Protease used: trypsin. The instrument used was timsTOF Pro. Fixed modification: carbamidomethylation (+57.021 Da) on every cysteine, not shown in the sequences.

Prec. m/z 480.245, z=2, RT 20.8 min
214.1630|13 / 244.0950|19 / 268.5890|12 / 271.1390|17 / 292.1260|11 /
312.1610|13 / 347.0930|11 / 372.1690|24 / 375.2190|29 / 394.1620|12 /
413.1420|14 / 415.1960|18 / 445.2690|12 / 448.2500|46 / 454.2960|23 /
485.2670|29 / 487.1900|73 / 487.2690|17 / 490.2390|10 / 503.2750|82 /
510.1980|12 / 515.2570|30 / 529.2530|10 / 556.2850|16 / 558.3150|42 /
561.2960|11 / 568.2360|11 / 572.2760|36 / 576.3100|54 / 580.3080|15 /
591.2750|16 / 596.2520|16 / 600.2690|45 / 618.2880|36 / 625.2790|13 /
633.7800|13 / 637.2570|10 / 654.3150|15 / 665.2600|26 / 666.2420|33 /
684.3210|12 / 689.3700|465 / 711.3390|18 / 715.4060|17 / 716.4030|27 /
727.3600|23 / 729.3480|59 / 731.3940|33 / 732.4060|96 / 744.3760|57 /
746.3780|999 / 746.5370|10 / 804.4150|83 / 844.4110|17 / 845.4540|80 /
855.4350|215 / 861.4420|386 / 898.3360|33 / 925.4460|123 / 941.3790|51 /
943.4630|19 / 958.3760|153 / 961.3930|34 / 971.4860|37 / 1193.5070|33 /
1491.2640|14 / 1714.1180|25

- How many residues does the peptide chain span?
  A total of 8 residues.

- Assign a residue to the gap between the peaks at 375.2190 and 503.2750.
  The spacing comes out at 128.0560. That corresponds to glutamine (Q), residue mass 128.0586.

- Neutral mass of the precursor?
  958.475 Da, which is the difference m/z − 1.00728 multiplied by 2.

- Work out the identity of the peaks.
  y3 +DLK: 375.2190
y4 +Q: 503.2750
y5 +W: 689.3700
y6 +G: 746.3780
y7 +V: 845.4540
b3 +NVG: 271.1390
y4-H2O: 485.2670
y6-NH3: 729.3480
int(GWQD): 487.1900

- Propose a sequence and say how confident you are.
  NVGWQDLK
Assignment confidence: 0.99
Also possible: nothing close

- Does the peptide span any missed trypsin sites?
  No site was missed.

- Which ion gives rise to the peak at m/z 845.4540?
  m/z 845.4540 is y7: the last 7 residues (VGWQDLK), charge 1+.

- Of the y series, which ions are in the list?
  y3, y4, y5, y6 and y7.